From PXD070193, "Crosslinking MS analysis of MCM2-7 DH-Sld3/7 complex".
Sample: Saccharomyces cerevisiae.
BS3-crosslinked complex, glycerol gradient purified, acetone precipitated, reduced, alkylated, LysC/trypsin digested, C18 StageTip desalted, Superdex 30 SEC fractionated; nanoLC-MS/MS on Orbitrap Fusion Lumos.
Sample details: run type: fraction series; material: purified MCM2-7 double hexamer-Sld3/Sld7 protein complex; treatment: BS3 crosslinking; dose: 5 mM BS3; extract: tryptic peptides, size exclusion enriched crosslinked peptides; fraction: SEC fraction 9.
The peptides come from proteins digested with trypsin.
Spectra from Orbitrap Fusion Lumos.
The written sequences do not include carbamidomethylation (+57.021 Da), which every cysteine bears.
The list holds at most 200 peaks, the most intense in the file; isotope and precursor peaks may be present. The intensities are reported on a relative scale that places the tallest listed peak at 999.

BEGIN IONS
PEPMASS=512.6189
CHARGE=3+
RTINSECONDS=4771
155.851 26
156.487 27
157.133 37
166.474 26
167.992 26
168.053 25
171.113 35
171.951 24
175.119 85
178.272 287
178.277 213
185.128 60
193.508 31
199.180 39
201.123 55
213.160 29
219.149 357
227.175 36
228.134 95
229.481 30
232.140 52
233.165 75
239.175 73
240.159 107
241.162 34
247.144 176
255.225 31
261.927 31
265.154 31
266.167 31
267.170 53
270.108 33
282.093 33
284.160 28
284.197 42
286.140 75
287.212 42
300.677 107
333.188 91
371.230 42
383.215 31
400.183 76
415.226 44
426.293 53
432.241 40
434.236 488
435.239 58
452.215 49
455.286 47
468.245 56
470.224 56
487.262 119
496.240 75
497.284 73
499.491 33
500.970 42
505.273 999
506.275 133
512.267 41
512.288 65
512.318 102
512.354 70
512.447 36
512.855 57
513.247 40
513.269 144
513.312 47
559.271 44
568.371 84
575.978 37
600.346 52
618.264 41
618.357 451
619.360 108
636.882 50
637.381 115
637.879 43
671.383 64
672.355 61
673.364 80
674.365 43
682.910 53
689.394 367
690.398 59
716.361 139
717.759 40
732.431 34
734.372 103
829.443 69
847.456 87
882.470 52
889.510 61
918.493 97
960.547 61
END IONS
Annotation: y5 at 505.273; y4 at 434.236; y6 at 618.357; y7 at 689.394; a2 at 219.149; b2 at 247.144; b7-H2O at 716.361; y5 iso1 at 506.275; y5-H2O at 487.262; y6 iso1 at 619.360; y6-H2O^2+ at 300.677; b7 at 734.372; b9 at 918.493; y3 at 333.188; b8 at 847.456; y1 at 175.119; b8-H2O at 829.443; y7-H2O at 671.383; y10 at 960.547; y9 at 889.510; LA internal at 185.128; y7 iso1 at 690.398; y4 iso1 at 435.239; SL internal at 201.123; y2 at 232.140; y6-H2O at 600.346; b5-NH3 at 559.271; LA-CO internal at 157.133; VL internal at 213.160
Peptide call: FVLN[Deamidated]TASLAIATTGR - 0.95
Mods: deamidation on N4; Formula: C68H114N18O22; Monoisotopic mass: 1534.8355 Da; Matched intensity: 56%; Backbone bonds with an ion: 11 of 14; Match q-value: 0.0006; Species: Saccharomyces cerevisiae; Neutral mass: 1534.835 Da; Order not shown by the fragments: F1-V2, L3-T5